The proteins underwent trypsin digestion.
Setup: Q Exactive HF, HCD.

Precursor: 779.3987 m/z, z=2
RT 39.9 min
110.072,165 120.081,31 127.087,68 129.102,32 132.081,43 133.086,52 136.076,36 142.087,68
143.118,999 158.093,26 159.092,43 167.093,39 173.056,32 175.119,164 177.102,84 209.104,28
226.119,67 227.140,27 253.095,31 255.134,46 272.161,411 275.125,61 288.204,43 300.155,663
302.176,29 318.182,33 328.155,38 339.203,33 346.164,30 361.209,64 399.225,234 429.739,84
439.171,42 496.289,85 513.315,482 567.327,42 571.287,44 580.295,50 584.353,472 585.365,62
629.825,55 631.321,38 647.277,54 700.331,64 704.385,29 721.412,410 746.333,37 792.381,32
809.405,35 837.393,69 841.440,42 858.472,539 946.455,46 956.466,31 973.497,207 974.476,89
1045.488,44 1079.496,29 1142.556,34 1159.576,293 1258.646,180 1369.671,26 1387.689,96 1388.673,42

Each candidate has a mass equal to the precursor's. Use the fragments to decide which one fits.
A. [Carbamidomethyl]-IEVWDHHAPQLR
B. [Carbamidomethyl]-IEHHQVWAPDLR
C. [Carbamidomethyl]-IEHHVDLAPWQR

Candidate A: [Carbamidomethyl]-IEVWDHHAPQLR.

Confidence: strong, 90%
Ion assignments:
ion	m/z
Imm-H	110.072
a1	143.118
y1-NH3	158.093
Imm-W	159.092
y1	175.119
int. HA	209.104
int. PQ	226.119
int. DH	253.095
a2	272.161
int. HH	275.125
y2	288.204
b2	300.155
int. PQL	339.203
int. HHA	346.164
y6(2+)	361.209
b3	399.225
y7(2+)	429.739
int. WDH	439.171
y4-NH3	496.289
y4	513.315
y5-NH3	567.327
y9-H2O(2+)	571.287
y9(2+)	580.295
y5	584.353
y10(2+)	629.825
b5	700.331
y6-NH3	704.385
y6	721.412
b6	837.393
y7-NH3	841.440
y7	858.472
y8-NH3	956.466
y8	973.497
b8	1045.488
y9	1159.576
y10	1258.646
y11-H2O	1369.671
y11	1387.689